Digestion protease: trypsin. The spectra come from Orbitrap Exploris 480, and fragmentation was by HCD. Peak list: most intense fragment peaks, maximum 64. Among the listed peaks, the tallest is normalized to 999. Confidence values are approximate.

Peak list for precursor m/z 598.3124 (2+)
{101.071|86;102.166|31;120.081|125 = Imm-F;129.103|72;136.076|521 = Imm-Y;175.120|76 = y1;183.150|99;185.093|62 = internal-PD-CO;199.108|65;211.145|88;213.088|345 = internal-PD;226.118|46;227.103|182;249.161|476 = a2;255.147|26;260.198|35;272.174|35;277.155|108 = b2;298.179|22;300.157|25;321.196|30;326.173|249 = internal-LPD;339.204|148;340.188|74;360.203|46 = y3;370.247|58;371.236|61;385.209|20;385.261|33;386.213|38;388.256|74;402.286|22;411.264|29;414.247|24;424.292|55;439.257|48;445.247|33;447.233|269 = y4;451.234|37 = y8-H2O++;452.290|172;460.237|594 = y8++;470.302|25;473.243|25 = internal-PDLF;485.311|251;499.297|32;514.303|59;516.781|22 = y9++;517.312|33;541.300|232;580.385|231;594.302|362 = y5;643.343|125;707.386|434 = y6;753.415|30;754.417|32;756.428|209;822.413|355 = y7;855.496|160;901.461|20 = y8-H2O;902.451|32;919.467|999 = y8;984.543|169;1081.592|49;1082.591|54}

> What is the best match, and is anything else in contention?
- YLPDLFSANR (high)
Probably co-isolated: LPEVLEELPR/2 at m/z 597.84, with b2 211.145, y2 272.174, b3 340.188, b4 439.257, y4 514.303, y5 643.343, y6 756.428, y7 855.496, y8 984.543, y9 1081.592